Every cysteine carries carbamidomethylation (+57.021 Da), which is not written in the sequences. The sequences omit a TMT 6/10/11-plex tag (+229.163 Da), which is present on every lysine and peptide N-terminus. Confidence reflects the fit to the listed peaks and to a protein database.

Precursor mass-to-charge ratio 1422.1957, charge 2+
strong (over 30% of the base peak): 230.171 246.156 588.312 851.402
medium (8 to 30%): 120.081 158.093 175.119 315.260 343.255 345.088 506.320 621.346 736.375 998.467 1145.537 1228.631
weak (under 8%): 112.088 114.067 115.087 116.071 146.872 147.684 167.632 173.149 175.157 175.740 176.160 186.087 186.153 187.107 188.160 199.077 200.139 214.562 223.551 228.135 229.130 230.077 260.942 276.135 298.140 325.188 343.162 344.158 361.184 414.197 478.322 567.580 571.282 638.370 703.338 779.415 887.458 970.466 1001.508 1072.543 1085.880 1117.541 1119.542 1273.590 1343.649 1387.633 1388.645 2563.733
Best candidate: IYDDDFFQNLDGVANALDNIDAR
Probability correct: 99%
Calculated mass: 2842.3613 Da
Precursor mass error: +5.5 ppm
Cleavages seen: 19 of 22
Protein: Ubiquitin-like modifier-activating enzyme 1 (Uba1, Q02053)
Species: Mus musculus
Precursor neutral mass: 2842.377 Da
Order taken from the database: G12-V13, A16-L17, N19-I20
Interpreted peaks:
- 246.156: y2
- 230.171: tag ion
- 851.402: b5
- 588.312: y5
- 343.255: b1
- 315.260: a1
- 621.346: b3
- 1228.631: y12
- 175.119: y1
- 736.375: b4
- 998.467: b6
- 506.320: b2
- 158.093: y1-NH3
- 120.081: imm(F)
- 1145.537: b7
- 1273.590: b8
- 228.135: internal NL
- 361.184: y3
- 229.130: y2-NH3
- 343.162: internal NLD
- 571.282: y5-NH3
- 344.158: y3-NH3
- 112.088: imm(R-NH3)
- 478.322: a2
- 1072.543: y10
- 1117.541: a7
- 703.338: y6
- 186.087: internal AN
- 1343.649: y13
- 230.077: internal DN
- 276.135: internal FQ
- 887.458: y8
- 1001.508: y9
- 200.139: internal NL-CO
- 414.197: internal NALD
- 1387.633: b9

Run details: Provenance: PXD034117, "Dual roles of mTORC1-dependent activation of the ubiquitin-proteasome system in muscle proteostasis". Origin (species): Mus musculus. Protein digestion was performed with trypsin. Tandem mass spectra were obtained on Q Exactive HF.